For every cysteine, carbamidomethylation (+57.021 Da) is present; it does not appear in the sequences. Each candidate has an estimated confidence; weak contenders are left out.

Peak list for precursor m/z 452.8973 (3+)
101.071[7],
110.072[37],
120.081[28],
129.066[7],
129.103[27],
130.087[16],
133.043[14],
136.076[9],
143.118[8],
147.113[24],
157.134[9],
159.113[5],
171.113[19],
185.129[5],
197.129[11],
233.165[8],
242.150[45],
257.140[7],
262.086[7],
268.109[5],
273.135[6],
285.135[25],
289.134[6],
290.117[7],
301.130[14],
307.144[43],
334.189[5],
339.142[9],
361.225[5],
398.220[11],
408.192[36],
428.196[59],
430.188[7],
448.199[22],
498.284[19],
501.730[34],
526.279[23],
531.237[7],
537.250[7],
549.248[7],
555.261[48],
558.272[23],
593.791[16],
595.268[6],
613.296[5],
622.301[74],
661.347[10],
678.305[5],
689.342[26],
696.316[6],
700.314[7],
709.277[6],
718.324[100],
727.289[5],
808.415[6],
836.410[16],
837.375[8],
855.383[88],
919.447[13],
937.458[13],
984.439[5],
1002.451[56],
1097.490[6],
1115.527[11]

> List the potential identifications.
IGALFHYFTCK
Estimated confidence: secure, 99%

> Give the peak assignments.
147.113: y1, 307.144: y2, 408.192: y3, 555.261: y4, 718.324: y5, 855.383: y6, 428.196: y6^2, 1002.451: y7, 501.730: y7^2, 1115.527: y8, 558.272: y8^2, 593.791: y9^2, 622.301: y10^2, 171.113: b2, 242.150: b3, 129.103: y1-18, 130.087: y1-17, 289.134: y2-18, 290.117: y2-17, 537.250: y4-18, 700.314: y5-18, 837.375: y6-18, 984.439: y7-18, 613.296: y10-18^2, 143.118: a2, 101.071: int GA-28, 129.066: int GA, 157.134: int AL-28, 185.129: int AL, 257.140: int FH-28, 262.086: int TC, 273.135: int HY-28, 285.135: int FH, 301.130: int HY, 398.220: int LFH, 448.199: int FHY, 549.248: int HYFT, 595.268: int FHYF, 110.072: H immonium, 120.081: F immonium, 133.043: C(cam) immonium, 136.076: Y immonium